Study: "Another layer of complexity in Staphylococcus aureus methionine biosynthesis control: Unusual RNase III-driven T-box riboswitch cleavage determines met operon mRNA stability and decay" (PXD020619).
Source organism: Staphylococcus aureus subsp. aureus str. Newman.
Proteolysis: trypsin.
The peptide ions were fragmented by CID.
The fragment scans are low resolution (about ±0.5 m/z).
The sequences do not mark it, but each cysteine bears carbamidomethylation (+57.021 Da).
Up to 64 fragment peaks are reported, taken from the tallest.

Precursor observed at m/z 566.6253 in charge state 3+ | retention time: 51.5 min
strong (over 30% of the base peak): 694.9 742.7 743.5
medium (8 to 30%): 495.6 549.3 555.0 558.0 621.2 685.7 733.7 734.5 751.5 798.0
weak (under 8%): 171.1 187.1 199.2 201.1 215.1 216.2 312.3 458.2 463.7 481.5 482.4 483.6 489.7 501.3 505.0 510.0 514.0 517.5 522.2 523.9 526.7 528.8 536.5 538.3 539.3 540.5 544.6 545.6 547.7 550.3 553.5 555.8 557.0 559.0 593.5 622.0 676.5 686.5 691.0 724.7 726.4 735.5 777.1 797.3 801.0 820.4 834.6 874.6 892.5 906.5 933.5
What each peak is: [(187.1, "a2"), (215.1, "b2"), (483.6, "y8²⁺"), (495.6, "y12³⁺"), (557.0, "y9²⁺"), (621.2, "y10²⁺"), (685.7, "y11²⁺"), (742.7, "y12²⁺"), (820.4, "b7")]
Leading candidate: DVNEQFSERPIHVK (confidence 99%)
Elemental formula: C74H116N22O24
Calculated mass: 1696.8533 Da
Precursor mass error: +0.5 ppm
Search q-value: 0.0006
Neutral mass: 1696.854 Da
Stretches of unproven order: D1-V2, E8-K14